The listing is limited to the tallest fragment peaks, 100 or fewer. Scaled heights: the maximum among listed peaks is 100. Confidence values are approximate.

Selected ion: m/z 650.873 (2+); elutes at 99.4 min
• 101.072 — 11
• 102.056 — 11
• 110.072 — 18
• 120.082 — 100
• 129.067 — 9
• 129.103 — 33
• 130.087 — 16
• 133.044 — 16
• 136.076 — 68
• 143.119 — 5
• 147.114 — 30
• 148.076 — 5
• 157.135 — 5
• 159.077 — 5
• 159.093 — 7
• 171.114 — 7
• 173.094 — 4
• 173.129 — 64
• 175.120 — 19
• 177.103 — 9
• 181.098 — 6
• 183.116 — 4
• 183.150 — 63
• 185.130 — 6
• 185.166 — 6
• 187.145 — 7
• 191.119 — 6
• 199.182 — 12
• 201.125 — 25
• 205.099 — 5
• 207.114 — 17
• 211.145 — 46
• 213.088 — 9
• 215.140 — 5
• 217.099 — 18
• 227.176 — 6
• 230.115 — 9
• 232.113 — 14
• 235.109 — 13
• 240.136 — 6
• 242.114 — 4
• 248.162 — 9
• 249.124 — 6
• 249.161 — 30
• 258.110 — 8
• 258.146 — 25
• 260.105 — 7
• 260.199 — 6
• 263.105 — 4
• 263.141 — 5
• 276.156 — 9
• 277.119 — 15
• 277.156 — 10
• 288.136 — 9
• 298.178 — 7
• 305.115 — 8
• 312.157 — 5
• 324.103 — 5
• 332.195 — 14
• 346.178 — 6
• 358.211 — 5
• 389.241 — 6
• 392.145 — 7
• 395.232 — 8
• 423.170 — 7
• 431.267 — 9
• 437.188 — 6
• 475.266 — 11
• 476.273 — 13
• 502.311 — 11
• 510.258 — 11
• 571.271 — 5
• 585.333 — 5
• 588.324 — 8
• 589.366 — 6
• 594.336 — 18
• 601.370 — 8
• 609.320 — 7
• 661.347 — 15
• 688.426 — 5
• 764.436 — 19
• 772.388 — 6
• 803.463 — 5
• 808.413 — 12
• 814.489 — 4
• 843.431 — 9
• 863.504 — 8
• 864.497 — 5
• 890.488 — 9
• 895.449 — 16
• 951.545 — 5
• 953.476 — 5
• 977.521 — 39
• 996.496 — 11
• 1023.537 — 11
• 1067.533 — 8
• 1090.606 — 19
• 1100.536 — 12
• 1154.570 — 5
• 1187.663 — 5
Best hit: LPLSSDVLSIEK, 99%
PTMs: none
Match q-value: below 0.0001
Protein's organism: Candida albicans
Residues the ladder does not order: none
Assigned peaks: 183.15 a2+; 211.15 b2+; 977.52 y9+; 129.10 y1-H2O+; 147.11 y1+; 258.15 y2-H2O+; 1090.61 y10+; 594.34 y11++; 130.09 y1-NH3+; 476.27 y4+; 102.06 imm(E); 890.49 y8+; 276.16 y2+; 298.18 PLS internal; 389.24 y3+; 589.37 y5+; 1187.66 y11+; 585.33 y11-H2O++; 803.46 y7+; 688.43 y6+
Probably mixed in: FSATSFWTQAR (2+, m/z 651.32): 175.12 y1+; 235.11 b2+; 475.27 y4+; 661.35 y5+; 808.41 y6+; 895.45 y7+; 996.50 y8+; 1067.53 y9+; 1154.57 y10+

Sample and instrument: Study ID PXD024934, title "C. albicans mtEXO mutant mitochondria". The sample was obtained from Candida albicans. Sample details: material: isolated mitochondria; extract: FASP trypsin digest. Enzymatic digestion was performed using trypsin. Precursors were fragmented using HCD; instrument: LTQ Orbitrap Elite.